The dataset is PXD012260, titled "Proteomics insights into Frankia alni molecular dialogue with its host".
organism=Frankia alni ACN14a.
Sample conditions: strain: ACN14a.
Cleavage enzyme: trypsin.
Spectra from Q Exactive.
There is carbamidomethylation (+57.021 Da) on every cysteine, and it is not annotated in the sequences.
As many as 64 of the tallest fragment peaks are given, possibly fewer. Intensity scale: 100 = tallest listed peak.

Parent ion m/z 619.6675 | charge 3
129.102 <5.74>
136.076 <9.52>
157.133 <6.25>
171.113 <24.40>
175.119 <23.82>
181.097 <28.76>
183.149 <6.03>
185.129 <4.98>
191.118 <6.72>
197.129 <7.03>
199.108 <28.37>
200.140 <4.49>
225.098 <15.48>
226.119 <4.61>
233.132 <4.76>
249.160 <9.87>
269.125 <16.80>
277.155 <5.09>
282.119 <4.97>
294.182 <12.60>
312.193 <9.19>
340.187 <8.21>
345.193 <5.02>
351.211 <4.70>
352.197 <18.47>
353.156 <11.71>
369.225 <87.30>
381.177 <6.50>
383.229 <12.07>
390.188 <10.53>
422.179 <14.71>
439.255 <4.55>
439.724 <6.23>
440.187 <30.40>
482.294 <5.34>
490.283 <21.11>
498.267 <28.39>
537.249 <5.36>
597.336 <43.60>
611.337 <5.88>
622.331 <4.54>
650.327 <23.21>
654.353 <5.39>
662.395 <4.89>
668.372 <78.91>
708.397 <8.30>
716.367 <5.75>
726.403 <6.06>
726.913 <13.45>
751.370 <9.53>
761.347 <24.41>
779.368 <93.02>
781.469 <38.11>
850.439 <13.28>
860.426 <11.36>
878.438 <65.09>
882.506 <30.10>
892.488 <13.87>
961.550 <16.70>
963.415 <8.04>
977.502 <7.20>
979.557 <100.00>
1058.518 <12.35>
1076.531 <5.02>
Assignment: SHGASPLEVPTIAVEPPR, probability 99%
PTMs: none; Formula: C82H133N23O26; Monoisotopic mass: 1855.9792 Da; Error: +0.8 ppm; Bond coverage: 15 of 17; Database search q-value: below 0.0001; Precursor neutral mass: 1855.981 Da; Residues whose order the peaks leave open: S1-H2
Peak annotations:
y1	175.119
y3	369.225
y4	498.267
y5	597.336
y6	668.372
y8	882.506
y9	979.557
y9++	490.283
b2	225.098
b3	282.119
b4	353.156
b5	440.187
b6++	269.125
b7	650.327
b8	779.368
b8++	390.188
b9	878.438
b9++	439.724
b11	1076.531
y3-NH3	352.197
y9-H2O	961.550
b5-H2O	422.179
b9-H2O	860.426
b11-H2O	1058.518
a7	622.331
a8	751.370
a9	850.439
internal-IA-CO	157.133
internal-AV	171.113
internal-PT-H2O	181.097
internal-IA	185.129
internal-VP	197.129
internal-PT	199.108
internal-PTI-H2O	294.182
internal-PTI	312.193
internal-PLE	340.187
internal-PTIA	383.229
internal-PLEV	439.255
internal-PTIAV	482.294
internal-PTIAVE	611.337